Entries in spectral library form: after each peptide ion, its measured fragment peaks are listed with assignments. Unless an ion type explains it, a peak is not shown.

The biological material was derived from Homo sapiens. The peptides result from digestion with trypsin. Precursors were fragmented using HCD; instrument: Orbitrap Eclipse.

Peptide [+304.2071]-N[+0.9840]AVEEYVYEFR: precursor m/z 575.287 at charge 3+
120.080, 9% immonium F
136.075, 83% immonium Y
158.092, 8% y1-NH3
175.118, 21% y1
229.117, 5% int. VE
235.143, 18% int. YV-CO
241.081, 12% int. EE-H2O
259.092, 12% int. EE
263.138, 6% int. YV
265.117, 10% int. EY-CO
293.112, 12% int. EY
305.160, 16% y2-NH3
305.213, 9% cleaved tag
322.186, 54% y2
420.240, 51% b1
451.228, 20% y3
491.277, 95% b2
562.350, 12% a3
590.345, 63% b3
597.265, 6% y4-NH3
614.291, 100% y4
713.359, 61% y5
719.387, 50% b4
820.434, 9% a5
848.428, 76% b5
876.421, 45% y6
987.453, 6% y7-H2O
1005.463, 22% y7
1011.490, 18% b6
1116.493, 5% y8-H2O
1134.504, 14% y8
How sure: very strong